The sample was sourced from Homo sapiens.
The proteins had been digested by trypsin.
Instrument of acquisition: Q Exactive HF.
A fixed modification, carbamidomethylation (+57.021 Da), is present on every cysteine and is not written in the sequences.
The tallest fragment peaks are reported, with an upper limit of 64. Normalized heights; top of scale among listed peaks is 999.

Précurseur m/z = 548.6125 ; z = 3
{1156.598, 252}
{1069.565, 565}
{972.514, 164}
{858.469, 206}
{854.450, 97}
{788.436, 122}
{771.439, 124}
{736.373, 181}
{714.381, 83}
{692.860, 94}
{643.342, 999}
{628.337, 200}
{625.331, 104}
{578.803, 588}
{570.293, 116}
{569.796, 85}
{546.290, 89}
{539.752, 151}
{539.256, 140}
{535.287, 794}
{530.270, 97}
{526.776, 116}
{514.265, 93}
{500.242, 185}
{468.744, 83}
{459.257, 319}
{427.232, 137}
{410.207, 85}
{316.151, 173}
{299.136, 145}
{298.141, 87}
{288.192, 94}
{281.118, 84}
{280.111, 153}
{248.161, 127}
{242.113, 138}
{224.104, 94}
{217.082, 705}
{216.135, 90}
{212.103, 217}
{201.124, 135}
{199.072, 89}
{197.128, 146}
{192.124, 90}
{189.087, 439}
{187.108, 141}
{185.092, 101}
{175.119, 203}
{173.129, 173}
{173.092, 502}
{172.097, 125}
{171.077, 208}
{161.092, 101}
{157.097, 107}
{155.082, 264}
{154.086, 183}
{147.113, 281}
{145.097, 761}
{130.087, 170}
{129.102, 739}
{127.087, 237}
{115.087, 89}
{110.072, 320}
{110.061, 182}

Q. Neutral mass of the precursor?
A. Computed: 1642.816 Da. Method: (m/z − 1.00728) × 3.

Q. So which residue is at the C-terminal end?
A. That is lysine (K).

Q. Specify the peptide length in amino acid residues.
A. Its length is 16 residues.

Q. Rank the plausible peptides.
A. {"ATSEVSPNSKPSPNTK": "near certain"}

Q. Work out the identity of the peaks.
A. y1+ +K at 147.113 | y2+ +T at 248.161 | y4+ +PN at 459.257 | y5+ +S at 546.290 | y6+ +P at 643.342 | y7+ +K at 771.439 | y8+ +S at 858.469 | y9+ +N at 972.514 | y10+ +P at 1069.565 | y10++ at 535.287 | y11+ +S at 1156.598 | y11++ at 578.803 | y12++ +V at 628.337 | y13++ +E at 692.860 | y14++ +S at 736.373 | b2+ +AT at 173.092 | y1-H2O+ at 129.102 | y1-NH3+ at 130.087 | y6-H2O+ at 625.331 | y10-NH3++ at 526.776 | y11-H2O++ at 569.796 | y11-NH3++ at 570.293 | b2-H2O+ at 155.082 | b3-H2O+ at 242.113 | a2+ at 145.097 | int SP-CO at 157.097 | int TS-CO at 161.092 | int TS-H2O at 171.077 | int SP at 185.092 | int VS at 187.108 | int TS at 189.087 | int SE-H2O at 199.072 | int PN at 212.103 | int SK at 216.135 | int SE at 217.082 | int SEV-H2O at 298.141 | int SPN at 299.136 | int SEV at 316.151 | int PNSK at 427.232